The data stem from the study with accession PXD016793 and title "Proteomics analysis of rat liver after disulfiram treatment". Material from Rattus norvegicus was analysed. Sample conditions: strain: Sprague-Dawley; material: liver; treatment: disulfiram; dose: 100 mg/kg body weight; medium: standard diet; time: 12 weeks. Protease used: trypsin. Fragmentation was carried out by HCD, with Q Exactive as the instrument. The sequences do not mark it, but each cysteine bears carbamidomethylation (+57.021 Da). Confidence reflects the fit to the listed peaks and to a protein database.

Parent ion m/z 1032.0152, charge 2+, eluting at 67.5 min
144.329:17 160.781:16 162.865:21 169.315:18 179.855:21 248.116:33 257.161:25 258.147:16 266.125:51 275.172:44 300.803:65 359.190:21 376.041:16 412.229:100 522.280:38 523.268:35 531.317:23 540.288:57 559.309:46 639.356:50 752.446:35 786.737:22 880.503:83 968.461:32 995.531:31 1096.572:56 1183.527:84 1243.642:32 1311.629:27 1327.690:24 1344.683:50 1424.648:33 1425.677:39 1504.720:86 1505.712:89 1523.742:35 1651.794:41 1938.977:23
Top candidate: KTETVCTFTDGALVQHQK (confident)
Mass error: +0.2 ppm
Matched intensity: 72%
Bonds covered: 12 of 17
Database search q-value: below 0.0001
Source protein: Fatty acid-binding protein 5 (Fabp5, P55053)
Position in protein: 82-99
Organism: Rattus norvegicus
Stretches of unproven order: K1-E3, T4-V5, G11-A12, Q17-K18
Identified fragments: [(275.172, "y2"), (412.229, "y3"), (540.288, "y4"), (639.356, "y5"), (752.446, "y6"), (880.503, "y8"), (995.531, "y9"), (1096.572, "y10"), (1243.642, "y11"), (1344.683, "y12"), (1504.720, "y13"), (359.190, "b3"), (559.309, "b5"), (1183.527, "b10"), (1523.742, "b14"), (1651.794, "b15"), (257.161, "y2-H2O"), (258.147, "y2-NH3"), (522.280, "y4-H2O"), (523.268, "y4-NH3"), (1505.712, "b14-H2O"), (266.125, "int(QH)")]